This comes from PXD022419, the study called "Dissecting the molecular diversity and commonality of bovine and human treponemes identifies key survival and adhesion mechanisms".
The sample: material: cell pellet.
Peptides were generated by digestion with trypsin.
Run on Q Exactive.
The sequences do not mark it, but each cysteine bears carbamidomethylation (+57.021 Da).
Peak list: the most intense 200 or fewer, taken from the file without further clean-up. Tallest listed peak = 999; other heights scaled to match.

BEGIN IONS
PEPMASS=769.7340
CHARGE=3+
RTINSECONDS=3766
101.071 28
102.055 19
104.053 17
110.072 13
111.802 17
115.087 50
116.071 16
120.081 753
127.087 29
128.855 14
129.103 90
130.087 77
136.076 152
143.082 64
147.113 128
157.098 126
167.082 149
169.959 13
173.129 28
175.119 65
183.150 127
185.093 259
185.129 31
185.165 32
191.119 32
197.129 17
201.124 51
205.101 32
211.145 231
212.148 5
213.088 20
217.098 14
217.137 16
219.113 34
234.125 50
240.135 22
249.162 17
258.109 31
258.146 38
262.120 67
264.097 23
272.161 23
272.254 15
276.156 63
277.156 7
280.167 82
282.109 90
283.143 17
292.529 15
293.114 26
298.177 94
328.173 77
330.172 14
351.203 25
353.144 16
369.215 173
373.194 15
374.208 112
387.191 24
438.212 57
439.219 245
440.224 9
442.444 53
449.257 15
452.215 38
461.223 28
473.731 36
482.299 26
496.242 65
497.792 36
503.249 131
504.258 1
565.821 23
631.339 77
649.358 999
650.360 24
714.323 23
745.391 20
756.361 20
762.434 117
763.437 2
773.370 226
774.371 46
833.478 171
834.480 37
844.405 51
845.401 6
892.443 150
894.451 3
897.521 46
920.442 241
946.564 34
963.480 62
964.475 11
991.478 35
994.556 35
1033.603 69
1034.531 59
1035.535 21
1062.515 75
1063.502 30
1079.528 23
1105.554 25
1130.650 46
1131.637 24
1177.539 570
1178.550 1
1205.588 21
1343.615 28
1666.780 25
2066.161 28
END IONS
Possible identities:
1. GNRPSFNFAADPSIAIPLYEK | very high
Modifications: none
Molecular formula: C106H159N27O31
Monoisotopic mass: 2306.1695 Da
Precursor error: +4.6 ppm
Explained intensity: 84%
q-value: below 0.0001
Measured neutral mass: 2306.180 Da
Order taken from the database: G1-R3, P4-F6, P17-L18
Matched peaks: 147.113 is y1, 276.156 is y2, 439.219 is y3, 649.358 is y5, 762.434 is y6, 833.478 is y7, 946.564 is y8, 1033.603 is y9, 1130.650 is y10, 565.821 is y10^2+, 328.173 is b3, 330.172 is b6^2+, 773.370 is b7, 387.191 is b7^2+, 920.442 is b8, 991.478 is b9, 496.242 is b9^2+, 1062.515 is b10, 1177.539 is b11, 129.103 is y1-H2O, 130.087 is y1-NH3, 258.146 is y2-H2O, 452.215 is b8-NH3^2+, 1343.615 is b13-H2O, 892.443 is a8, 963.480 is a9, 115.087 is internal-AA-CO, 143.082 is internal-AA, 157.098 is internal-PS-CO, 167.082 is internal-PS-H2O, 173.129 is internal-SI-CO, 183.150 is internal-IP-CO, 185.093 is internal-PS, 185.129 is internal-IA, 191.119 is internal-FA-CO, 201.124 is internal-SI, 211.145 is internal-IP, 213.088 is internal-DP, 219.113 is internal-FA, 234.125 is internal-FN-CO, 249.162 is internal-LY-CO, 258.109 is internal-AAD, 262.120 is internal-FN, 272.161 is internal-SIA, 277.156 is internal-LY, 280.167 is internal-PSI-H2O, 293.114 is internal-YE, 298.177 is internal-PSI, 369.215 is internal-PSIA, 374.208 is internal-PLY, 482.299 is internal-PSIAI, 503.249 is internal-PLYE, 102.055 is imm(E), 120.081 is imm(F), 136.076 is imm(Y), 212.148 is internal-IP iso1, 440.224 is y3 iso1, 504.258 is internal-PLYE iso1, 650.360 is y5 iso1, 763.437 is y6 iso1, 774.371 is b7 iso1, 834.480 is y7 iso1, 964.475 is a9 iso1, 1178.550 is b11 iso1